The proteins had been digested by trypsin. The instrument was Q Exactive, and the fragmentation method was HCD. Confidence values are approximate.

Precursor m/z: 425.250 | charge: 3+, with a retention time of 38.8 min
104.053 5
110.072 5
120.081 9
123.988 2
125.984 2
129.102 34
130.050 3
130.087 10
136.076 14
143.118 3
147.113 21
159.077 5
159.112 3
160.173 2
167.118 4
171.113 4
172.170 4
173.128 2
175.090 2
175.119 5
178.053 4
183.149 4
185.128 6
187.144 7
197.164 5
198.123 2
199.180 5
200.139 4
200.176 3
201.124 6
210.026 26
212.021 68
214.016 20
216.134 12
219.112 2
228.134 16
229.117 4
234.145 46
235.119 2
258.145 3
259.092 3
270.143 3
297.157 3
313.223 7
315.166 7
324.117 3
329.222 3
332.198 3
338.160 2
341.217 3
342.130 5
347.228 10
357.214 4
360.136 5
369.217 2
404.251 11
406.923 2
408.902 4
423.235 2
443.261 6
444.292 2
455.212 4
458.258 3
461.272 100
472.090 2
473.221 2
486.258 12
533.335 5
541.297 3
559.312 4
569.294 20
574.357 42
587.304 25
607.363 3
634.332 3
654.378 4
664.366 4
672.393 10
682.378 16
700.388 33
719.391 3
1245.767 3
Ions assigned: 129.10 [y1-H2O], 130.09 [y1-NH3], 143.12 [int IG-CO], 147.11 [y1], 171.11 [int IG], 173.13 [int LS-CO], 200.18 [a2], 201.12 [int LS], 216.13 [y2-H2O], 228.13 [int IGG], 229.12 [int VE], 234.15 [y2], 235.12 [b4-NH3++], 258.15 [int GLS], 259.09 [int EE], 315.17 [int GGLS], 329.22 [a3], 341.22 [int LIGG], 347.23 [y3], 357.21 [b3], 404.25 [y4], 443.26 [y5-H2O], 458.26 [a4], 461.27 [y5], 473.22 [int EETL], 486.26 [b4], 559.31 [a5], 569.29 [b5-H2O], 574.36 [y6], 587.30 [b5], 672.39 [a6], 682.38 [b6-H2O], 700.39 [b6]
Sequences that fit:
1. KVEETLIGGLSK [99%]
Chemical formula: C56H100N14O19
Calculated monoisotopic mass: 1272.7289 Da
Cleavages seen: 9 of 11
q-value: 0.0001
Neutral mass: 1272.728 Da